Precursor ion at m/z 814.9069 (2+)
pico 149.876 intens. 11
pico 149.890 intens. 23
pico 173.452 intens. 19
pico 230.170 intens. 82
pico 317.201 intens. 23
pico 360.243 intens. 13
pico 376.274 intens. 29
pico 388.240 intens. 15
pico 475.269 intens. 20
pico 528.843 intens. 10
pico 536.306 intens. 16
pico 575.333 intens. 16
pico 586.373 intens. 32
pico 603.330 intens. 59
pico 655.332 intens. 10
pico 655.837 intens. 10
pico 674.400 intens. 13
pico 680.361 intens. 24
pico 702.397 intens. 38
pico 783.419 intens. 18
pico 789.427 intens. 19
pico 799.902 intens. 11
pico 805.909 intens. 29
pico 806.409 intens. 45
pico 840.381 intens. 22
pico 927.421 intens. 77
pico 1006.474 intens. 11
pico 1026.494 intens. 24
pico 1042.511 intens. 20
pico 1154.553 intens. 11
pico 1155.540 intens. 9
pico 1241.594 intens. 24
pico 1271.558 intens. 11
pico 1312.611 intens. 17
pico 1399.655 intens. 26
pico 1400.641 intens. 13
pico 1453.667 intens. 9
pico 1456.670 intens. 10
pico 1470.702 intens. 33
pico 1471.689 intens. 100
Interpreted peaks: whole tag at 230.170; b1 at 317.201; a2 at 360.243; y1 at 376.274; b2 at 388.240; b3 at 475.269; y2 at 536.306; a4 at 575.333; b4 at 603.330; a5 at 674.400; y4 at 680.361; b5 at 702.397; b6 at 789.427; prec-H2O^2+ at 805.909; prec-NH3^2+ at 806.409; y5 at 840.381; y6 at 927.421; b8 at 1006.474; y7 at 1026.494; y8 at 1154.553; y9 at 1241.594; y10 at 1312.611
Rank 1: (+229.16)-SASQVSC(+57.02)GSC(+57.02)K(+229.16)
Estimated confidence: very high, 99%
PTMs: a TMT 6/10/11-plex tag on the N-terminus, carbamidomethylation on C7, carbamidomethylation on C10 and a TMT 6/10/11-plex tag on K11
Formula: C59[13C]8H115N17[15N]2O23S2
Calculated mass: 1627.8064 Da
Bond coverage: 10 of 10
Order not shown by the fragments: none

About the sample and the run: Sampled organism(s): Arabidopsis thaliana. Conditions of this sample: material: seedling. Enzyme: trypsin. The spectra come from Q Exactive, and fragmentation was by HCD.